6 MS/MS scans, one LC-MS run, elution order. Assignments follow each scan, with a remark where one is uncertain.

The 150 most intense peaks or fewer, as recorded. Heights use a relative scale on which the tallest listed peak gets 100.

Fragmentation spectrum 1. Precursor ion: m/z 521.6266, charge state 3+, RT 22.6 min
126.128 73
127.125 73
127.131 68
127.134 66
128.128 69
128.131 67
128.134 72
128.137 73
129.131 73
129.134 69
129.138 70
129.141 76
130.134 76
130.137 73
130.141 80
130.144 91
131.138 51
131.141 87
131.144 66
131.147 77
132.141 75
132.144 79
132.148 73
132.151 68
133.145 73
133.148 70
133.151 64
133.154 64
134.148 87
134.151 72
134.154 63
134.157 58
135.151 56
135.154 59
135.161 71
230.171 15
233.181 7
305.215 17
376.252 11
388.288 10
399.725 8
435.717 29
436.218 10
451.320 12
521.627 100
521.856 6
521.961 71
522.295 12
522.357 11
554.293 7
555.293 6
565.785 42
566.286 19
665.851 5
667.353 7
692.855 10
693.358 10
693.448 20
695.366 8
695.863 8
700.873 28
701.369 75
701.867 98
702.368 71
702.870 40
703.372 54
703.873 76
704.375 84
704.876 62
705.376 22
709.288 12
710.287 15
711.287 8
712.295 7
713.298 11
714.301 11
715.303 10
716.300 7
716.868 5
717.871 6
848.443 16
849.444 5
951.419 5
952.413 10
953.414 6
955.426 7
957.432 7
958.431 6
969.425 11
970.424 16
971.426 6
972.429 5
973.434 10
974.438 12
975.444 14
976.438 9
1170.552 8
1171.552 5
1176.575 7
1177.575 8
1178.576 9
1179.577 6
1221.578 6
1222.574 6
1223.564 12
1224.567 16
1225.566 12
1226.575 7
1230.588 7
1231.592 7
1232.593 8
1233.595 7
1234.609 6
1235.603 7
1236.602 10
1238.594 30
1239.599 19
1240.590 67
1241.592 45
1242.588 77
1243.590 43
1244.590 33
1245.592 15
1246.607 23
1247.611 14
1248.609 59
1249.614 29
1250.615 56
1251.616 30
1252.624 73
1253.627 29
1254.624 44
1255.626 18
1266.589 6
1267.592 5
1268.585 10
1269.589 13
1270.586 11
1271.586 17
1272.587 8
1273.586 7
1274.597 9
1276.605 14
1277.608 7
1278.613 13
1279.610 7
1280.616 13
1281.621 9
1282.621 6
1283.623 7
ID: [TMTpro]-AAQASDLEK[TMTpro] with a sodium ion in place of a proton (+21.982 Da); the site is not settled
Estimated confidence: 0.40
Also possible: none of these - 0.60
Observed mass: 1561.858 Da
Ions assigned: 126.128 tag reporter; 127.125 tag reporter; 127.131 tag reporter; 127.134 tag reporter; 128.128 tag reporter; 128.131 tag reporter; 128.134 tag reporter; 128.137 tag reporter; 129.131 tag reporter; 129.134 tag reporter; 129.138 tag reporter; 129.141 tag reporter; 130.134 tag reporter; 130.137 tag reporter; 130.141 tag reporter; 130.144 tag reporter; 131.138 tag reporter; 131.141 tag reporter; 131.144 tag reporter; 131.147 tag reporter; 132.141 tag reporter; 132.144 tag reporter; 132.148 tag reporter; 132.151 tag reporter; 133.145 tag reporter; 133.148 tag reporter; 133.151 tag reporter; 133.154 tag reporter; 134.148 tag reporter; 134.151 tag reporter; 134.154 tag reporter; 134.157 tag reporter; 135.151 tag reporter; 135.154 tag reporter; 135.161 tag reporter; 305.215 whole tag; 376.252 b1; 451.320 y1; 521.627 p+++; 521.961 p+++ iso1; 522.295 p+++ iso2; 693.448 y3

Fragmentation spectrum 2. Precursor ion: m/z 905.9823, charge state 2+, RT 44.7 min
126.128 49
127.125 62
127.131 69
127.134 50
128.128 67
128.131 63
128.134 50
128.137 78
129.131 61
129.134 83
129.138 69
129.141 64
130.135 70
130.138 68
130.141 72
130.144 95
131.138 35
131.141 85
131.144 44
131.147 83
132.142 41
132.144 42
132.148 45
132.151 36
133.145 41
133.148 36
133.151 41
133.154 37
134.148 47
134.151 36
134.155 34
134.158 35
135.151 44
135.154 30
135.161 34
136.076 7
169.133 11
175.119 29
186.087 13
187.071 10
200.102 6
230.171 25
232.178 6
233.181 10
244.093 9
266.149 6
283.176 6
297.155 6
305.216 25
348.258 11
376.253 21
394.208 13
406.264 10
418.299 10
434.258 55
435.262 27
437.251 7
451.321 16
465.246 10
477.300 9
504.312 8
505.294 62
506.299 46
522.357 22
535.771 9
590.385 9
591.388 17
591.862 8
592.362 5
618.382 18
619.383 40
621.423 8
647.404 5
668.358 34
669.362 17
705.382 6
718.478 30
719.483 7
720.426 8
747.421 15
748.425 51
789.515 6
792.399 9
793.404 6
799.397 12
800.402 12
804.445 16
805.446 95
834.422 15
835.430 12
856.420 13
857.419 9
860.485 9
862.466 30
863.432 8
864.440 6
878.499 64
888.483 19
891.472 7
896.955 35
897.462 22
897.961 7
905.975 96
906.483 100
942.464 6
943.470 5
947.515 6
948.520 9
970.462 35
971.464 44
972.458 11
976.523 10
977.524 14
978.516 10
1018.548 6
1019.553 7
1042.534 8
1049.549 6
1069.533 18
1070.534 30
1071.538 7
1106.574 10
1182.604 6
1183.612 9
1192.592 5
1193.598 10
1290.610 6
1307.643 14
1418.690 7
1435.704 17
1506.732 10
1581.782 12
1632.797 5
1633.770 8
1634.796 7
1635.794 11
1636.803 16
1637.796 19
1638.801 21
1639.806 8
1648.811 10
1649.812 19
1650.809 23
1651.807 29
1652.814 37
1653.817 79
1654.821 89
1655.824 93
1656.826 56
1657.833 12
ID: [TMTpro]-AQNSELASTANMLR selected as M+1
Estimated confidence: 0.80
Also possible: none of these - 0.20
Observed mass: 1809.950 Da (M+1 peak)
Ions assigned: 126.128 tag reporter; 127.125 tag reporter; 127.131 tag reporter; 127.134 tag reporter; 128.128 tag reporter; 128.131 tag reporter; 128.134 tag reporter; 128.137 tag reporter; 129.131 tag reporter; 129.134 tag reporter; 129.138 tag reporter; 129.141 tag reporter; 130.135 tag reporter; 130.138 tag reporter; 130.141 tag reporter; 130.144 tag reporter; 131.138 tag reporter; 131.141 tag reporter; 131.144 tag reporter; 131.147 tag reporter; 132.142 tag reporter; 132.144 tag reporter; 132.148 tag reporter; 132.151 tag reporter; 133.145 tag reporter; 133.148 tag reporter; 133.151 tag reporter; 133.154 tag reporter; 134.148 tag reporter; 134.151 tag reporter; 134.155 tag reporter; 134.158 tag reporter; 135.151 tag reporter; 135.154 tag reporter; 135.161 tag reporter; 175.119 y1; 305.216 whole tag; 348.258 a1; 376.253 b1; 504.312 b2; 705.382 b4; 792.399 y7; 793.404 y7 iso1; 834.422 b5; 835.430 b5 iso1; 863.432 y8; 864.440 y8 iso1; 896.955 p-NH3++; 897.462 p-NH3++ iso1; 897.961 p-NH3++ iso2; 947.515 b6; 948.520 b6 iso1; 976.523 y9; 977.524 y9 iso1; 1018.548 b7; 1019.553 b7 iso1; 1192.592 y11; 1193.598 y11 iso1

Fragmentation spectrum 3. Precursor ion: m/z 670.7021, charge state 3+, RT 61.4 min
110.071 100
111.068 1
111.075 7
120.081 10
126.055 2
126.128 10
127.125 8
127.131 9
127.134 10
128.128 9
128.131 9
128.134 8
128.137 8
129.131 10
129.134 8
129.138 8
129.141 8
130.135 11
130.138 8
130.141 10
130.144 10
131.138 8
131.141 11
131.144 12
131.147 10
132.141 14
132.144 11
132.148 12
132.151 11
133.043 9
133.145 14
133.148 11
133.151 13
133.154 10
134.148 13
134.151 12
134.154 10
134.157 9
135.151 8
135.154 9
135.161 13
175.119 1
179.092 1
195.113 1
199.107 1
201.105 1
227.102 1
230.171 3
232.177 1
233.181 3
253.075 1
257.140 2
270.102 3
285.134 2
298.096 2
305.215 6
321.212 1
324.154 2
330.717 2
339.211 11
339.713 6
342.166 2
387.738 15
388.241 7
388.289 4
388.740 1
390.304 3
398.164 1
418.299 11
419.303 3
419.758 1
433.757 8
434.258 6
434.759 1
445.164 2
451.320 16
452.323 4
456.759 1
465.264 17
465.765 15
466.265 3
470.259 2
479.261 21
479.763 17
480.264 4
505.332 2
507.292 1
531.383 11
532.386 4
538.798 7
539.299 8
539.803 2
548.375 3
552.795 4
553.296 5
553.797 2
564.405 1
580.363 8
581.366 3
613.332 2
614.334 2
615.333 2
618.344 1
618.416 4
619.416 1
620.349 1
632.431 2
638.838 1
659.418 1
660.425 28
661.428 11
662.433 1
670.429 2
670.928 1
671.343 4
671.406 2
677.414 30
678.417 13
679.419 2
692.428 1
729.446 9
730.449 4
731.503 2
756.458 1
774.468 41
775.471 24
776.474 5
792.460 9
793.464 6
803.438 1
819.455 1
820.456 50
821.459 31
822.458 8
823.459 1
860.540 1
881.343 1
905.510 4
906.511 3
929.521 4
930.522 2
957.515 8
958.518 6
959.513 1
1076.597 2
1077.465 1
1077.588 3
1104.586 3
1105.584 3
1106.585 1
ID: [TMTpro]-LLEC[Carbamidomethyl]HFMPPEK[TMTpro] selected as M+1
Estimated confidence: 0.99
Also possible: none
Share of listed intensity explained: 86% | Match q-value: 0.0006 | Observed mass: 2009.084 Da (M+1 peak)
Ions assigned: 110.071 H immonium; 111.075 H immonium iso1; 120.081 F immonium; 126.128 tag reporter; 127.125 tag reporter; 127.131 tag reporter; 127.134 tag reporter; 128.128 tag reporter; 128.131 tag reporter; 128.134 tag reporter; 128.137 tag reporter; 129.131 tag reporter; 129.134 tag reporter; 129.138 tag reporter; 129.141 tag reporter; 130.135 tag reporter; 130.138 tag reporter; 130.141 tag reporter; 130.144 tag reporter; 131.138 tag reporter; 131.141 tag reporter; 131.144 tag reporter; 131.147 tag reporter; 132.141 tag reporter; 132.144 tag reporter; 132.148 tag reporter; 132.151 tag reporter; 133.043 C(cam) immonium; 133.145 tag reporter; 133.148 tag reporter; 133.151 tag reporter; 133.154 tag reporter; 134.148 tag reporter; 134.151 tag reporter; 134.154 tag reporter; 134.157 tag reporter; 135.151 tag reporter; 135.154 tag reporter; 135.161 tag reporter; 195.113 internal PP; 199.107 internal PE-CO; 227.102 internal PE; 257.140 internal HF-CO; 270.102 internal C[Carbamidomethyl]H-CO; 285.134 internal HF; 298.096 internal C[Carbamidomethyl]H; 305.215 whole tag; 324.154 internal PPE; 339.211 y3++; 339.713 y3++ iso1; 387.738 y4++; 388.241 y4++ iso1; 388.740 y4++ iso2; 390.304 a1; 418.299 b1; 419.303 b1 iso1; 445.164 internal C[Carbamidomethyl]HF; 451.320 y1; 452.323 y1 iso1; 470.259 b5-H2O++; 479.261 b5++; 479.763 b5++ iso1; 480.264 b5++ iso2; 531.383 b2; 532.386 b2 iso1; 552.795 b6++; 553.296 b6++ iso1; 553.797 b6++ iso2; 580.363 y2; 581.366 y2 iso1; 632.431 a3; 660.425 b3; 661.428 b3 iso1; 662.433 b3 iso2; 677.414 y3; 678.417 y3 iso1; 679.419 y3 iso2; 756.458 y4-H2O; 774.468 y4; 775.471 y4 iso1; 776.474 y4 iso2; 792.460 a4; 793.464 a4 iso1; 820.456 b4; 821.459 b4 iso1; 822.458 b4 iso2; 823.459 b4 iso3; 905.510 y5; 906.511 y5 iso1; 929.521 a5; 930.522 a5 iso1; 957.515 b5; 958.518 b5 iso1; 959.513 b5 iso2; 1104.586 b6; 1105.584 b6 iso1; 1106.585 b6 iso2

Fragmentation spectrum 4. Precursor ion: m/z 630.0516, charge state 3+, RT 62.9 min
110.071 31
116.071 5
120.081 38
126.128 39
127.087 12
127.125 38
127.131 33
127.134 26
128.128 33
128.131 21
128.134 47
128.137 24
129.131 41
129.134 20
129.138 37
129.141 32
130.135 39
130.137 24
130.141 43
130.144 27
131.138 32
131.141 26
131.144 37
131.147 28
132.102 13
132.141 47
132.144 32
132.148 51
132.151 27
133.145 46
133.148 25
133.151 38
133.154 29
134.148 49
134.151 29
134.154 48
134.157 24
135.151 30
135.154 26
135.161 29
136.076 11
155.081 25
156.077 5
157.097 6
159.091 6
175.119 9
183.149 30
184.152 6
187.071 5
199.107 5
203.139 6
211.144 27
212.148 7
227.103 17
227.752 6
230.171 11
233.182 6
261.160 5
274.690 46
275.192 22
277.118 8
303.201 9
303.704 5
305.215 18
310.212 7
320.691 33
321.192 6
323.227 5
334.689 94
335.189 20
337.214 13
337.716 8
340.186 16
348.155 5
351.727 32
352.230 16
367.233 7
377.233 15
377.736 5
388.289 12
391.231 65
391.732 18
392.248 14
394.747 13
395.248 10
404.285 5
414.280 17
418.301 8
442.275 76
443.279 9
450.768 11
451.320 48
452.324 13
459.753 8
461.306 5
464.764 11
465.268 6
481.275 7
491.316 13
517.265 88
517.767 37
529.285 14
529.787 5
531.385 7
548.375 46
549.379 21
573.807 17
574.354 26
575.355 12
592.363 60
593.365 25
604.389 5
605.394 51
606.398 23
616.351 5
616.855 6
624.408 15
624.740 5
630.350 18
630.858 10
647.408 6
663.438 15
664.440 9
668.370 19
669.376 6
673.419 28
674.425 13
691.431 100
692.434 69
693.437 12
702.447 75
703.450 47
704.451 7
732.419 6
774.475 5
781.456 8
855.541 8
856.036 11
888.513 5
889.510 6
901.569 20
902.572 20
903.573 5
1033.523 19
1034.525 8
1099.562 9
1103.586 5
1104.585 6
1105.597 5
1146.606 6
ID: [TMTpro]-SVTVPLVGEPGPK[TMTpro]
Estimated confidence: 0.99
Also possible: none
Share of listed intensity explained: 65% | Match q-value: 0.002 | Observed mass: 1887.133 Da
Ions assigned: 126.128 tag reporter; 127.125 tag reporter; 127.131 tag reporter; 127.134 tag reporter; 128.128 tag reporter; 128.131 tag reporter; 128.134 tag reporter; 128.137 tag reporter; 129.131 tag reporter; 129.134 tag reporter; 129.138 tag reporter; 129.141 tag reporter; 130.135 tag reporter; 130.137 tag reporter; 130.141 tag reporter; 130.144 tag reporter; 131.138 tag reporter; 131.141 tag reporter; 131.144 tag reporter; 131.147 tag reporter; 132.141 tag reporter; 132.144 tag reporter; 132.148 tag reporter; 132.151 tag reporter; 133.145 tag reporter; 133.148 tag reporter; 133.151 tag reporter; 133.154 tag reporter; 134.148 tag reporter; 134.151 tag reporter; 134.154 tag reporter; 134.157 tag reporter; 135.151 tag reporter; 135.154 tag reporter; 135.161 tag reporter; 274.690 y2++; 275.192 y2++ iso1; 303.201 y3++; 303.704 y3++ iso1; 305.215 whole tag; 310.212 internal VPL; 351.727 y4++; 352.230 y4++ iso1; 367.233 internal PLVG; 392.248 b1; 451.320 y1; 452.324 y1 iso1; 491.316 b2; 548.375 y2; 549.379 y2 iso1; 574.354 b3-H2O; 575.355 b3-H2O iso1; 592.363 b3; 593.365 b3 iso1; 605.394 y3; 606.398 y3 iso1; 663.438 a4; 664.440 a4 iso1; 673.419 b4-H2O; 674.425 b4-H2O iso1; 691.431 b4; 692.434 b4 iso1; 693.437 b4 iso2; 702.447 y4; 703.450 y4 iso1; 704.451 y4 iso2; 888.513 y6; 889.510 y6 iso1; 901.569 b6; 902.572 b6 iso1; 903.573 b6 iso2

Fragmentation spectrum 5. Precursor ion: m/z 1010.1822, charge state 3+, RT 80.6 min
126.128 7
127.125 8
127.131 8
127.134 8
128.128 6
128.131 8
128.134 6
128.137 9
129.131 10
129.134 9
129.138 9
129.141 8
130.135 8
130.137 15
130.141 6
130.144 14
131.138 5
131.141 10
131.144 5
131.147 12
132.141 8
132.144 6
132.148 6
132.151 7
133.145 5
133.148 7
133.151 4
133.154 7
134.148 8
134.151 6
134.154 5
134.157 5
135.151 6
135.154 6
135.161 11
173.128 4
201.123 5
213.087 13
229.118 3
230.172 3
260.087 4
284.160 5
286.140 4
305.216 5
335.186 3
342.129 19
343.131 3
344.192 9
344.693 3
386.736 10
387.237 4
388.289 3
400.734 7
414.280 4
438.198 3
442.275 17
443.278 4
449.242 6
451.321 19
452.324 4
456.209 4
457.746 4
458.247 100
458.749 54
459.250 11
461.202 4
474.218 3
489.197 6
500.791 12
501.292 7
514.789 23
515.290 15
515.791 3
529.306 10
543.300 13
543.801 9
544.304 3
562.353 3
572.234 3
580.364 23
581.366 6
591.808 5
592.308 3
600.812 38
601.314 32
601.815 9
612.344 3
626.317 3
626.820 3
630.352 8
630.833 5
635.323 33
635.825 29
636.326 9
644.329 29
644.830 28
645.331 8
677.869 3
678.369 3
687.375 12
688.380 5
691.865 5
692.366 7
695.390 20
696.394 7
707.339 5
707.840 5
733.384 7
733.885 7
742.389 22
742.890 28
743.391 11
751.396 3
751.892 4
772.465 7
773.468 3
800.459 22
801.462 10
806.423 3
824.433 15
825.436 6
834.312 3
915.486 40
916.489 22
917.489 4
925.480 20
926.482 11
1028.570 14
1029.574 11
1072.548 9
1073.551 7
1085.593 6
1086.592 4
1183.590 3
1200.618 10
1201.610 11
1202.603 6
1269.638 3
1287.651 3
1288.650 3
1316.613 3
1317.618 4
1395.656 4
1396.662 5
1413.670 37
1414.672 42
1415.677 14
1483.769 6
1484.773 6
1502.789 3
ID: [TMTpro]-HSTGIDIGDSLTIPDEFTEDEK[TMTpro] selected as M+1
Estimated confidence: 0.99
Also possible: none
Share of listed intensity explained: 92% | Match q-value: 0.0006 | Observed mass: 3027.525 Da (M+1 peak)
Ions assigned: 126.128 tag reporter; 127.125 tag reporter; 127.131 tag reporter; 127.134 tag reporter; 128.128 tag reporter; 128.131 tag reporter; 128.134 tag reporter; 128.137 tag reporter; 129.131 tag reporter; 129.134 tag reporter; 129.138 tag reporter; 129.141 tag reporter; 130.135 tag reporter; 130.137 tag reporter; 130.141 tag reporter; 130.144 tag reporter; 131.138 tag reporter; 131.141 tag reporter; 131.144 tag reporter; 131.147 tag reporter; 132.141 tag reporter; 132.144 tag reporter; 132.148 tag reporter; 132.151 tag reporter; 133.145 tag reporter; 133.148 tag reporter; 133.151 tag reporter; 133.154 tag reporter; 134.148 tag reporter; 134.151 tag reporter; 134.154 tag reporter; 134.157 tag reporter; 135.151 tag reporter; 135.154 tag reporter; 135.161 tag reporter; 173.128 internal SL-CO; 201.123 internal SL; 213.087 internal PD; 229.118 internal ID; 260.087 internal GDS; 286.140 internal GID; 305.216 whole tag; 335.186 b4-H2O++; 342.129 internal PDE; 343.131 internal PDE iso1; 344.192 b4++; 344.693 b4++ iso1; 400.734 b5++; 414.280 a1; 442.275 b1; 443.278 b1 iso1; 449.242 b6-H2O++; 451.321 y1; 452.324 y1 iso1; 458.247 b6++; 458.749 b6++ iso1; 459.250 b6++ iso2; 489.197 internal PDEF; 514.789 b7++; 515.290 b7++ iso1; 515.791 b7++ iso2; 529.306 b2; 543.300 b8++; 543.801 b8++ iso1; 544.304 b8++ iso2; 562.353 y2-H2O; 580.364 y2; 581.366 y2 iso1; 591.808 b9-H2O++; 592.308 b9-H2O++ iso1; 600.812 b9++; 601.314 b9++ iso1; 601.815 b9++ iso2; 612.344 b3-H2O; 630.352 b3; 635.323 b10-H2O++; 635.825 b10-H2O++ iso1; 636.326 b10-H2O++ iso2; 644.329 b10++; 644.830 b10++ iso1; 645.331 b10++ iso2; 678.369 y3-NH3; 687.375 b4; 688.380 b4 iso1; 691.865 b11-H2O++; 692.366 b11-H2O++ iso1; 695.390 y3; 696.394 y3 iso1; 707.339 y9++; 707.840 y9++ iso1; 742.389 b12-H2O++; 742.890 b12-H2O++ iso1; 743.391 b12-H2O++ iso2; 751.396 b12++; 751.892 b12++ iso1; 772.465 a5; 773.468 a5 iso1; 800.459 b5; 801.462 b5 iso1; 806.423 y4-H2O; 824.433 y4; 825.436 y4 iso1; 915.486 b6; 916.489 b6 iso1; 917.489 b6 iso2; 925.480 y5; 926.482 y5 iso1; 1028.570 b7; 1029.574 b7 iso1; 1072.548 y6; 1073.551 y6 iso1; 1085.593 b8; 1086.592 b8 iso1; 1183.590 y7-H2O; 1200.618 b9; 1269.638 b10-H2O; 1287.651 b10; 1288.650 b10 iso1; 1316.613 y8; 1317.618 y8 iso1; 1395.656 y9-H2O; 1396.662 y9-H2O iso1; 1413.670 y9; 1414.672 y9 iso1; 1415.677 y9 iso2; 1483.769 b12-H2O; 1484.773 b12-H2O iso1

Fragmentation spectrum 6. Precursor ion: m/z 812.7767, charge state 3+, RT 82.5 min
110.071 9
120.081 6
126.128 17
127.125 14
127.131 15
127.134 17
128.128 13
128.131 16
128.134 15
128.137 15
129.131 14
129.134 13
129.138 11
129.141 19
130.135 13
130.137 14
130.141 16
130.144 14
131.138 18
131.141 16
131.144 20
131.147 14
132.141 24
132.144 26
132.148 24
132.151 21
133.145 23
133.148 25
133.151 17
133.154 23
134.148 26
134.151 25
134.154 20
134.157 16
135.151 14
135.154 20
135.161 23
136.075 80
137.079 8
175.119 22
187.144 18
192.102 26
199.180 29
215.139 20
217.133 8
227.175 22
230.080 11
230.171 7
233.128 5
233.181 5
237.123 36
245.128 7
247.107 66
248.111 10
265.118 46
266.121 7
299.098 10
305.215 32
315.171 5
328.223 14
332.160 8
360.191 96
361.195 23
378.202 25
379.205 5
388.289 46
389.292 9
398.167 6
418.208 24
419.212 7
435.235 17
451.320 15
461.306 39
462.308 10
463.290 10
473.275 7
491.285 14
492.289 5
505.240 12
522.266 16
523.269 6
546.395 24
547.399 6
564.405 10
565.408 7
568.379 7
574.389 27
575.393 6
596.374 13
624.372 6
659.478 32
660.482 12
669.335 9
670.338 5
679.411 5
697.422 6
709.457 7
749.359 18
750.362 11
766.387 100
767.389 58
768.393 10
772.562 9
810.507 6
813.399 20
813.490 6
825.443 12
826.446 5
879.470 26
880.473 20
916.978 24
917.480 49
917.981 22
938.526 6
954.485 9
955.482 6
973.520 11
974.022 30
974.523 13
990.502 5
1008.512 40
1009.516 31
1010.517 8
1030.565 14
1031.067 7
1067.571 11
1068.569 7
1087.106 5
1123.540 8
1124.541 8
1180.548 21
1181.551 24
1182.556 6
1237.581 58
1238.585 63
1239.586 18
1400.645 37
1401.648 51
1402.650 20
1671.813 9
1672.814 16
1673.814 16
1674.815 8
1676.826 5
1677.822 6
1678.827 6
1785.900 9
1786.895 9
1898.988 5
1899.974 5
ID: YTILIK[TMTpro]YGGDEIPFSPYR
Estimated confidence: 0.99
Also possible: none
Share of listed intensity explained: 79% | Observed mass: 2435.308 Da
Ions assigned: 120.081 F immonium; 126.128 tag reporter; 127.125 tag reporter; 127.131 tag reporter; 127.134 tag reporter; 128.128 tag reporter; 128.131 tag reporter; 128.134 tag reporter; 128.137 tag reporter; 129.131 tag reporter; 129.134 tag reporter; 129.138 tag reporter; 129.141 tag reporter; 130.135 tag reporter; 130.137 tag reporter; 130.141 tag reporter; 130.144 tag reporter; 131.138 tag reporter; 131.141 tag reporter; 131.144 tag reporter; 131.147 tag reporter; 132.141 tag reporter; 132.144 tag reporter; 132.148 tag reporter; 132.151 tag reporter; 133.145 tag reporter; 133.148 tag reporter; 133.151 tag reporter; 133.154 tag reporter; 134.148 tag reporter; 134.151 tag reporter; 134.154 tag reporter; 134.157 tag reporter; 135.151 tag reporter; 135.154 tag reporter; 135.161 tag reporter; 136.075 Y immonium; 137.079 Y immonium iso1; 175.119 y1; 187.144 internal TI-CO; 199.180 internal IL-CO; 215.139 internal TI; 217.133 internal PF-CO; 227.175 internal IL; 237.123 a2; 245.128 internal PF; 247.107 b2-H2O; 248.111 b2-H2O iso1; 265.118 b2; 266.121 b2 iso1; 305.215 whole tag; 328.223 internal TIL; 332.160 internal PFS; 360.191 b3-H2O; 361.195 b3-H2O iso1; 378.202 b3; 379.205 b3 iso1; 418.208 y3-NH3; 419.212 y3-NH3 iso1; 435.235 y3; 463.290 a4; 473.275 b4-H2O; 491.285 b4; 492.289 b4 iso1; 505.240 y4-NH3; 522.266 y4; 523.269 y4 iso1; 546.395 internal IK[TMTpro]; 547.399 internal IK[TMTpro] iso1; 568.379 internal K[TMTpro]Y-CO; 596.374 internal K[TMTpro]Y; 659.478 internal LIK[TMTpro]; 660.482 internal LIK[TMTpro] iso1; 669.335 y5; 670.338 y5 iso1; 709.457 internal IK[TMTpro]Y; 749.359 y6-NH3; 750.362 y6-NH3 iso1; 766.387 y6; 767.389 y6 iso1; 768.393 y6 iso2; 772.562 internal ILIK[TMTpro]; 879.470 y7; 880.473 y7 iso1; 916.978 y13++; 917.480 y13++ iso1; 917.981 y13++ iso2; 973.520 y14++; 990.502 y8-H2O; 1008.512 y8; 1009.516 y8 iso1; 1010.517 y8 iso2; 1123.540 y9; 1124.541 y9 iso1; 1237.581 y11; 1238.585 y11 iso1; 1239.586 y11 iso2; 1400.645 y12; 1401.648 y12 iso1; 1402.650 y12 iso2

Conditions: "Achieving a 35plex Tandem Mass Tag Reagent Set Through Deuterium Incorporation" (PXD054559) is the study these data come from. Biological source: Homo sapiens. Recorded for this sample: material: cells. Proteins were proteolysed with trypsin. These are HCD spectra.